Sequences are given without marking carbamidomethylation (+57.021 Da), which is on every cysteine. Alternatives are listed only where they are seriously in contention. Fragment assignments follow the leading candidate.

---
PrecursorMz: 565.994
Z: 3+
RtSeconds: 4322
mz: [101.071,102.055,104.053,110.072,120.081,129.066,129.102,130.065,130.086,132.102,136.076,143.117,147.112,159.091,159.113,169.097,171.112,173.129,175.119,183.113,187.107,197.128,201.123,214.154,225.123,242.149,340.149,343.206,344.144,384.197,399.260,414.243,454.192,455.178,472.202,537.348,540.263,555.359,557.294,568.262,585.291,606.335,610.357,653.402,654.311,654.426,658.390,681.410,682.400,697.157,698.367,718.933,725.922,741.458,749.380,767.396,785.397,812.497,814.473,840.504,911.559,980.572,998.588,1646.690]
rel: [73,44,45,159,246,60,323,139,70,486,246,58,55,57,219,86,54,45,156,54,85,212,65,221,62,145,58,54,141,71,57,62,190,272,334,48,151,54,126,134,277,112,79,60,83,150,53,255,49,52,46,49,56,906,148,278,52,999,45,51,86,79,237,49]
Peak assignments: 132.102 [y1+ +L], 399.260 [y4+ +PAV], 555.359 [y5+ +R], 654.426 [y6+ +V], 741.458 [y7+ +S], 812.497 [y8+ +A], 911.559 [y9+ +V], 998.588 [y10+ +S], 242.149 [b2+ +QI], 472.202 [b4+ +DD], 585.291 [b5+ +I], 698.367 [b6+ +L], 785.397 [b7+ +S], 980.572 [y10-H2O+], 225.123 [b2-NH3+], 340.149 [b3-NH3+], 454.192 [b4-H2O+], 455.178 [b4-NH3+], 568.262 [b5-NH3+], 767.396 [b7-H2O+], 101.071 [a1+], 214.154 [a2+], 557.294 [a5+], 143.117 [internal-VA-CO], 159.113 [internal-SV-CO], 169.097 [internal-PA], 171.112 [internal-VA], 173.129 [internal-LS-CO], 183.113 [internal-LS-H2O], 187.107 [internal-SV], 201.123 [internal-LS], 343.206 [internal-SVR], 344.144 [internal-IDD], 414.243 [internal-ASVR]
Sequence: QIDDILSVASVRPAVL
P(correct): 99%
Theoretical neutral mass: 1694.9567 Da | Backbone bonds with an ion: 11 of 15 | Organism: Homo sapiens | Observed mass: 1694.960 Da | Residues whose order the peaks leave open: Q1-I2, P13-V15

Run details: The biological material was derived from Homo sapiens. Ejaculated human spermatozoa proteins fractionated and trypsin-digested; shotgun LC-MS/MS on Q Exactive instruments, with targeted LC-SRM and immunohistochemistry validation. Fragmentation = HCD.